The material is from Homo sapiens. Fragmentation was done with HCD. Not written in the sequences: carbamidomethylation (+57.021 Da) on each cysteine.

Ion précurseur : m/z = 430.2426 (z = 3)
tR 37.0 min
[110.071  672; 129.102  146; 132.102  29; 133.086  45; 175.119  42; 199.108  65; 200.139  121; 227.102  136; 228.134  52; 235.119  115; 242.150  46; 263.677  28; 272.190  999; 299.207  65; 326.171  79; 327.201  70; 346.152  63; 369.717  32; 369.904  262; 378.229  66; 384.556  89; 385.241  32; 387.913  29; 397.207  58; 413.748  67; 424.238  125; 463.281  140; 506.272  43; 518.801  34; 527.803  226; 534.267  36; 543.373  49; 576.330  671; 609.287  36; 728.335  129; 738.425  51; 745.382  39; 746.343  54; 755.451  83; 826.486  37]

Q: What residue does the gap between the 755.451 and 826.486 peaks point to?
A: For a gap of 71.035, the match is alanine (A), with residue mass 71.037.

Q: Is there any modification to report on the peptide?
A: No.

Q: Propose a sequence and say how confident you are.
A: HPEVAPDVRLR 0.99

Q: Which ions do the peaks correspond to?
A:
110.071: imm(H)
175.119: y1
199.108: internal PE-28
227.102: internal PE
235.119: b2
263.677: y4-17^2
272.190: y4^2
326.171: internal PEV
346.152: b3-18
369.717: y6-17^2
378.229: y6^2
384.556: y10^3
397.207: internal PEVA
413.748: y7^2
424.238: precursor-18^3
463.281: y8^2
506.272: a5
518.801: y9-18^2
527.803: y9^2
534.267: b5
543.373: y4
576.330: y10^2
609.287: internal PEVAPD
728.335: b7-18
738.425: y6-17
746.343: b7
755.451: y6
826.486: y7